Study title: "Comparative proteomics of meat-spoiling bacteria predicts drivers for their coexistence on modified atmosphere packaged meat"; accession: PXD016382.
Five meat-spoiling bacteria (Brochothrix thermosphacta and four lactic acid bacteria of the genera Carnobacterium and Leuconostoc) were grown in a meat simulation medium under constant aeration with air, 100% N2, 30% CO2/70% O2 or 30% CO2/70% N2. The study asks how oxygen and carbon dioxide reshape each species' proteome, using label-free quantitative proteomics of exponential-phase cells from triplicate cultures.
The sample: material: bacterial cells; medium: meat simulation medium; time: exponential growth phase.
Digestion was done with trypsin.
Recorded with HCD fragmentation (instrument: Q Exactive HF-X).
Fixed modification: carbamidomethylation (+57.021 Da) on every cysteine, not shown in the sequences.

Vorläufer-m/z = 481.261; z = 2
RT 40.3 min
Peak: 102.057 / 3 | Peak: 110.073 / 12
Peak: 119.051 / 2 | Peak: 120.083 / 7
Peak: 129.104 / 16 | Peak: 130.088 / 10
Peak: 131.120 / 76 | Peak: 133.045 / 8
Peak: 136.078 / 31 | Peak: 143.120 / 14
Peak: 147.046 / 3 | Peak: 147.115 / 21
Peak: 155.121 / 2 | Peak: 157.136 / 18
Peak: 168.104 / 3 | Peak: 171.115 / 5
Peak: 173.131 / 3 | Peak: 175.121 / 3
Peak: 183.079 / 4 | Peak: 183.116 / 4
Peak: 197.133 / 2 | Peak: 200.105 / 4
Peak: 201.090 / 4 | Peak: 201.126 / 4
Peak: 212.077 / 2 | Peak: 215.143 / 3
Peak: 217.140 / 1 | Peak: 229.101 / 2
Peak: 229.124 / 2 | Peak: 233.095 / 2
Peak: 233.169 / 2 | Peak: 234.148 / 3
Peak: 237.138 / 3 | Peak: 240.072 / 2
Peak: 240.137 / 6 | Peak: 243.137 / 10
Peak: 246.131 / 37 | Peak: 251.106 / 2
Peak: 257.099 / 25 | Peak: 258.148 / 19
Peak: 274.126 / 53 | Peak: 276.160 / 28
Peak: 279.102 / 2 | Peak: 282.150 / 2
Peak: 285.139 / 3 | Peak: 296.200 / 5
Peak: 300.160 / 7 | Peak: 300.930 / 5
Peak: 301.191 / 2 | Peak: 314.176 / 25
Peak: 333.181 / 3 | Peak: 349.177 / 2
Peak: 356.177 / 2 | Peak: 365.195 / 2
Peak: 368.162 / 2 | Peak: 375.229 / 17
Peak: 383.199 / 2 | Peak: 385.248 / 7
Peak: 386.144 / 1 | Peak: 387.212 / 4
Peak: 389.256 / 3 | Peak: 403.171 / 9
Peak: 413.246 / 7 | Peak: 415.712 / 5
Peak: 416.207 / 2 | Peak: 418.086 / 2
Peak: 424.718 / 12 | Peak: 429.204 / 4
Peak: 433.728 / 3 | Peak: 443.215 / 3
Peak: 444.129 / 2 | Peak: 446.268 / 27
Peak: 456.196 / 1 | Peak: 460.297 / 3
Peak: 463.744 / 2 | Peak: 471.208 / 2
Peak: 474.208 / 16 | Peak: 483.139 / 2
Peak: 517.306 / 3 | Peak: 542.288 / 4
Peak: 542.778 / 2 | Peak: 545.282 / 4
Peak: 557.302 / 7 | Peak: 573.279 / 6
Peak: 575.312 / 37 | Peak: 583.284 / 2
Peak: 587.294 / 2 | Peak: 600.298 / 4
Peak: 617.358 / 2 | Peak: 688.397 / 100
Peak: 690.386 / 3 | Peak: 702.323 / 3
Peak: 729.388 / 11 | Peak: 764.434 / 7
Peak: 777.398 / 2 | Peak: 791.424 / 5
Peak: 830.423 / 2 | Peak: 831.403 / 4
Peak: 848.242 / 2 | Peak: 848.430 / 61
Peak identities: 102.057 is Imm-E, 129.104 is y1-H2O+, 130.088 is y1-NH3+, 133.045 is Imm-C(cam), 143.120 is internal AV-CO, 147.115 is y1+, 171.115 is internal AV, 183.079 is internal EA-H2O, 201.090 is internal EA, 201.126 is internal VE-CO, 215.143 is internal LE-CO, 229.124 is internal VE, 243.137 is internal LE, 246.131 is a2+, 258.148 is y2-H2O+, 274.126 is b2+, 276.160 is y2+, 282.150 is internal EAV-H2O, 300.160 is internal EAV, 314.176 is internal LEA, 375.229 is y3+, 387.212 is b3+, 403.171 is internal CLE, 413.246 is internal LEAV, 415.712 is y7-H2O++, 416.207 is y7-NH3++, 424.718 is y7++, 429.204 is internal EAVE, 446.268 is y4+, 474.208 is internal CLEA, 557.302 is y5-H2O+, 575.312 is y5+, 587.294 is b5+, 688.397 is y6+, 830.423 is y7-H2O+, 831.403 is y7-NH3+, 848.430 is y7+
Ranking: {"LCLEAVEK": "near certain, 99%"}
Calculated monoisotopic mass: 960.4950 Da
Bonds covered: 7 of 7
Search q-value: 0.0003
Species: Brochothrix thermosphacta
Measured neutral mass: 960.507 Da